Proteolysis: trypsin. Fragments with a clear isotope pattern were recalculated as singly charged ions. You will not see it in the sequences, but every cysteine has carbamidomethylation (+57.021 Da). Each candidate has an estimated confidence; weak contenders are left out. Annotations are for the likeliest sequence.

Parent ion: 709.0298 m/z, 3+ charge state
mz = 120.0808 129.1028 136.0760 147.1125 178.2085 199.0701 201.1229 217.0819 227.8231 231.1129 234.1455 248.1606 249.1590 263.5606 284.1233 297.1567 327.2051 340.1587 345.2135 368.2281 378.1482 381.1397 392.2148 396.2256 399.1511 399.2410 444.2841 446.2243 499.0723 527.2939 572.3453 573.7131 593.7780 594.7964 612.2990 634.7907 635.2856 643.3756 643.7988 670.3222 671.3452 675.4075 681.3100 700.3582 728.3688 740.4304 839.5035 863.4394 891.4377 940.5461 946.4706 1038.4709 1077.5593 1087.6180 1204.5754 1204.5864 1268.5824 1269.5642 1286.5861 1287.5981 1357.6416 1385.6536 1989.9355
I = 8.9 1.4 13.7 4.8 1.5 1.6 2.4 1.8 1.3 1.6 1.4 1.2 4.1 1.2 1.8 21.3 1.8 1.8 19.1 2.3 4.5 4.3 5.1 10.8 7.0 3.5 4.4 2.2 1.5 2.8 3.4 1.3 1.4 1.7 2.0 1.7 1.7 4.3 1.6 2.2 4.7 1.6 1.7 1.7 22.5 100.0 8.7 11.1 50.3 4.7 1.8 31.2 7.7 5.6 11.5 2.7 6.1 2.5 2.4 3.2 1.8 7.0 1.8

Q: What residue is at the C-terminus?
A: The residue is lysine (K).

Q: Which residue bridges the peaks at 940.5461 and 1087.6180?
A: Observed difference: 147.0719. Matching residue: phenylalanine (F). Residue mass: 147.0684.

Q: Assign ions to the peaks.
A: y1 (147.1125), y2 (248.1606), y3 (345.2135), y4 (444.2841), y5 (572.3453), y6 (643.3756), y7 (740.4304), y8 (839.5035), y9 (940.5461), y10 (1087.6180), b3 (399.2410), b4 (527.2939), b6 (671.3452), b7 (728.3688), b8 (891.4377), b8++ (446.2243), b9 (1038.4709), b11 (1286.5861), b11++ (643.7988), b12 (1385.6536), y1-H2O (129.1028), y3-H2O (327.2051), b11-H2O (1268.5824), b11-NH3 (1269.5642), b11-H2O++ (634.7907), b11-NH3++ (635.2856), a8 (863.4394), internal TV (201.1229), internal PAQ (297.1567), internal VPAQ (396.2256), immonium F (120.0808), immonium Y (136.0760), b11 13C (1287.5981)

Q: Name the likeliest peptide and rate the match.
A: RIEQSGGYM(ox)FTVPAQVPTK, 99%

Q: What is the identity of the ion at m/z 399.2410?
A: m/z 399.2410 is labelled b3, which refers to the first 3 residues (RIE), charge 1+.

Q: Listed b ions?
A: b3, b4, b6, b7, b8, b9, b11 and b12.